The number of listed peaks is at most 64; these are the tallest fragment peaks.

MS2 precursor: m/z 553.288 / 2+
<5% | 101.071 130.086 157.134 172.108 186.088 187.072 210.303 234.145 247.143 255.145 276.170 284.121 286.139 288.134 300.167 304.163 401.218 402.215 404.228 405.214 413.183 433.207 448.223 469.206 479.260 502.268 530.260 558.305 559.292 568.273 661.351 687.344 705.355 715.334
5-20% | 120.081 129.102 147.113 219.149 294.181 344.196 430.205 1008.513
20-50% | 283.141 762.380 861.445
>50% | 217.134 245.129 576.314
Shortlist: {"PFVGEPGQFK": "99%"}
Modified residues: none; Formula: C53H76N12O14; Explained intensity: 92%; Taxon: Bacillus subtilis; Neutral mass: 1104.561 Da; Order not fixed by the main ion series: G7-Q8
Fragment ions: 217.134 a2, 576.314 y5, 245.129 b2, 861.445 y8, 762.380 y7, 283.141 internal PGQ, 120.081 immonium F, 1008.513 y9, 129.102 y1-H2O, 294.181 y2, 344.196 b3, 219.149 internal FV-CO, 147.113 y1, 430.205 internal PGQF, 186.088 internal GQ, 130.086 y1-NH3, 559.292 y5-NH3, 247.143 internal FV, 687.344 y6-H2O, 530.260 b5, 479.260 y4, 405.214 y3-NH3, 101.071 immonium Q, 705.355 y6, 401.218 b4, 276.170 y2-H2O, 404.228 y3-H2O, 286.139 internal VGE, 502.268 a5, 284.121 internal GEP, 304.163 internal FVG, 187.072 internal GE, 433.207 internal FVGE

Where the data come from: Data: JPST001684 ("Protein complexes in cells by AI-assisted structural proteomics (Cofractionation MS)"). The sample material stems from Bacillus subtilis subsp. subtilis str. 168. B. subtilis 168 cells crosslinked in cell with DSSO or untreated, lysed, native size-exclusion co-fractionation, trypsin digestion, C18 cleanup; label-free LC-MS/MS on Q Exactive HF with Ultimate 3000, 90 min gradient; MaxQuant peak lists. Proteolysis was carried out with trypsin.